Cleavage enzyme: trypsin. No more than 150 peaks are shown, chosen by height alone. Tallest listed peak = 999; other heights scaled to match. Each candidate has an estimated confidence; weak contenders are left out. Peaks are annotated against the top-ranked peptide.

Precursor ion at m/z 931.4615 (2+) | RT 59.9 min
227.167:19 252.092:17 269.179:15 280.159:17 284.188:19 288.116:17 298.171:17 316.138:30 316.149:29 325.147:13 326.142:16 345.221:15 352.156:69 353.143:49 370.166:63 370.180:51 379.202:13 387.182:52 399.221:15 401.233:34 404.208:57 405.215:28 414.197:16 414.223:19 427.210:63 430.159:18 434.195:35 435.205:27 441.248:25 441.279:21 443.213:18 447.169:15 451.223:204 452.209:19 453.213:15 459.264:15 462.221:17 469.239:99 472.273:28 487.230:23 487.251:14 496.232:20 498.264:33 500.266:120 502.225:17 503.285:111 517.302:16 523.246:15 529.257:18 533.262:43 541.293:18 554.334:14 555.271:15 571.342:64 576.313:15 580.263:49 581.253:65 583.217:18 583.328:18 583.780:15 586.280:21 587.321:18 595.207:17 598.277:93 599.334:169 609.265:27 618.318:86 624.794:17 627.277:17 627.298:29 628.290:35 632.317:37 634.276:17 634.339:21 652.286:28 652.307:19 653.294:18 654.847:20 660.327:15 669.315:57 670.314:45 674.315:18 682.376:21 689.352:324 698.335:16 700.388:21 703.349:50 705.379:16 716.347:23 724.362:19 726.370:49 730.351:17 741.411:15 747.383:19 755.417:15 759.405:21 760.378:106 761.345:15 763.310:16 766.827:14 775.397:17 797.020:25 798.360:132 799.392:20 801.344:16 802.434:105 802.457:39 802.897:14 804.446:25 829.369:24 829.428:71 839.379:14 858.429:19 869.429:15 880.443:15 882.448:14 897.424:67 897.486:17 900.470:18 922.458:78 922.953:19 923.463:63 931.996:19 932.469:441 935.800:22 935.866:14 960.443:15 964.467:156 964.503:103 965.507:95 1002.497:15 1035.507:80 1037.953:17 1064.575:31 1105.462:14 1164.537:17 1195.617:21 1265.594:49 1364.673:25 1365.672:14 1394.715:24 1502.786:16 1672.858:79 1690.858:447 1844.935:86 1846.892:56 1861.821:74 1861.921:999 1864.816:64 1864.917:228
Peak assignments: 345.221: y(3); 503.285: y(5); 618.318: y(6); 689.352: y(7); 802.434: y(8); 1064.575: y(10); 1690.858: y(16); 370.166: b(4); 469.239: b(5); 598.277: b(6); 669.315: b(7); 798.360: b(8); 897.424: b(9); 1672.858: y(16)-H2O; 252.092: b(3)-NH3; 352.156: b(4)-H2O; 353.143: b(4)-NH3; 451.223: b(5)-H2O; 452.209: b(5)-NH3; 580.263: b(6)-H2O; 581.253: b(6)-NH3; 652.286: b(7)-NH3; 869.429: a(9); 922.458: prec-H2O^2+; 1861.921: prec; 298.171: int PTV; 627.298: int PTVEAE; 653.294: b(7)-NH3 iso1; 670.314: b(7) iso1; 922.953: prec-H2O^2+ iso1
Potential peptides:
* GNPTVEAEVYLADGTVGR(me) | 50%
* GNPTVEAEVYLAD(me)GTVGR | 35%
* another sequence or form | 15%
Localization is not certain.
Observed mass: 1860.908 Da